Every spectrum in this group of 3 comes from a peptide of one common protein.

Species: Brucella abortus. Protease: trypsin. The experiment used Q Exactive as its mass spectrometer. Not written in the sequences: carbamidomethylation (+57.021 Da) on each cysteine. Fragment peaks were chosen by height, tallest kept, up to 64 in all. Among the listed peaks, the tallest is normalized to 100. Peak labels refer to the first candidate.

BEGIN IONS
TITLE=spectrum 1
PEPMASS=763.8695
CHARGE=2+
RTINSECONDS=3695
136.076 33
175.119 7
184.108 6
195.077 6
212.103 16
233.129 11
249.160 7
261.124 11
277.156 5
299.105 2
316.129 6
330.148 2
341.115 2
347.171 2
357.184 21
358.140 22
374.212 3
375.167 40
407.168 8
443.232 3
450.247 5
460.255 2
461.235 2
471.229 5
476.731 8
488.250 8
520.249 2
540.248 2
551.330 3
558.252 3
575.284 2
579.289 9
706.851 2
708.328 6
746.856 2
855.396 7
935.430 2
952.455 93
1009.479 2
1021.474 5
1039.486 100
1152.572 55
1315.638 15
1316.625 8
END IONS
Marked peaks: y1 (175.119), y3 (450.247), y4 (579.289), y5 (708.328), y6 (855.396), y7 (952.455), y7++ (476.731), y8 (1039.486), y8++ (520.249), y9 (1152.572), y10 (1315.638), y11++ (706.851), b2 (212.103), b3 (375.167), b4 (488.250), b5 (575.284), y7-NH3 (935.430), y8-H2O (1021.474), b2-NH3 (195.077), b3-NH3 (358.140), b4-NH3 (471.229), b5-NH3 (558.252), a2 (184.108), a3 (347.171), a4 (460.255), int(PY-CO) (233.129), int(YL-CO) (249.160), int(PY) (261.124), int(YL) (277.156), int(PYL) (374.212), immonium Y (136.076)
Interpretation: NPYLSPFEEFQR
Posterior probability: 99%

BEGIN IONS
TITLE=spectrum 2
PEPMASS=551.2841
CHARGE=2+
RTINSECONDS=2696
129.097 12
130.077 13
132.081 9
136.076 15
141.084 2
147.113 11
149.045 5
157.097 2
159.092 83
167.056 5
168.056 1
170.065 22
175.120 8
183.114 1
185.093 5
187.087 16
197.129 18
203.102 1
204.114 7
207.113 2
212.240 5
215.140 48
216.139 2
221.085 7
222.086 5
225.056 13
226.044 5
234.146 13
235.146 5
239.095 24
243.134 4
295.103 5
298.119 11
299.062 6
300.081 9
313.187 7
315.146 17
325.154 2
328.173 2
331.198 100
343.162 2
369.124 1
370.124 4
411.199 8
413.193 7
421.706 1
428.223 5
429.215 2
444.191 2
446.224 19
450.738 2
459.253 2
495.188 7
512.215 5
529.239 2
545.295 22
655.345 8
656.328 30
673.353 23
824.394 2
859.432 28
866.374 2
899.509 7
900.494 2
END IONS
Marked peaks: y1 (147.113), y2 (234.146), y3 (331.198), y4 (446.224), y5 (545.295), y6 (673.353), y7 (859.432), b2 (243.134), b3 (429.215), y3-H2O (313.187), y6-H2O (655.345), y6-H2O++ (328.173), y7-NH3++ (421.706), b3-H2O (411.199), a2 (215.140), int(PS-CO) (157.097), int(PS) (185.093), int(WQ) (315.146), int(QVD) (343.162), int(WQVD) (529.239), immonium W (159.092)
Interpretation: ELWQVDPSK
Posterior probability: 99%

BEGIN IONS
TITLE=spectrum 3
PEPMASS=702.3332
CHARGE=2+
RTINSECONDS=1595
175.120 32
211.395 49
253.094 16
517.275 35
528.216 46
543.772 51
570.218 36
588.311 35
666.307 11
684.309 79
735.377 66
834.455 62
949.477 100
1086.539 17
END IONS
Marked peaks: y1 (175.120), y5 (517.275), y6 (588.311), y7 (735.377), y8 (834.455), y9 (949.477), y10 (1086.539), y10++ (543.772), b5 (570.218), int(HD) (253.094)
Interpretation: TSEHDVFAGPSTR
Posterior probability: 99%

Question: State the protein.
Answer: Electron transfer flavoprotein-ubiquinone oxidoreductase (BruAb1_0640, Q57EB9).

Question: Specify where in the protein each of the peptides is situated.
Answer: ELWQVDPSK (221-229), NPYLSPFEEFQR (273-284), TSEHDVFAGPSTR (486-498).

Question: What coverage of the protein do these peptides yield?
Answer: A total of 34 of 563 residues (6%).